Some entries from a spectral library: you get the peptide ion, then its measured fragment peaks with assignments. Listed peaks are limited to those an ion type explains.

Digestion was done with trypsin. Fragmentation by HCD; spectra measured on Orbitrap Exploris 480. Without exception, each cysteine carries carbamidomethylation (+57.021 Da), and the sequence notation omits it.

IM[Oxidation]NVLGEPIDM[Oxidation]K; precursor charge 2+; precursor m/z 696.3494
261.126, 637 b2
262.086, 214 M[Oxidation]N internal
294.149, 404 y2
326.170, 79 PID internal
361.153, 266 M[Oxidation]NV internal
375.168, 574 b3
409.175, 257 y3
446.243, 516 a4
457.212, 76 b4-NH3
474.238, 608 b4
555.313, 191 y5-CH4SO
619.313, 921 y5
687.341, 202 prec-H2O++
687.836, 252 prec-NH3++
741.377, 284 y7-CH4SO
748.355, 95 y6
805.377, 959 y7
854.460, 469 y8-CH4SO
918.460, 999 y8
953.526, 107 y9-CH4SO
1017.531, 230 y9
1067.569, 268 y10-CH4SO
1131.571, 686 y10
Confidence in the match: near certain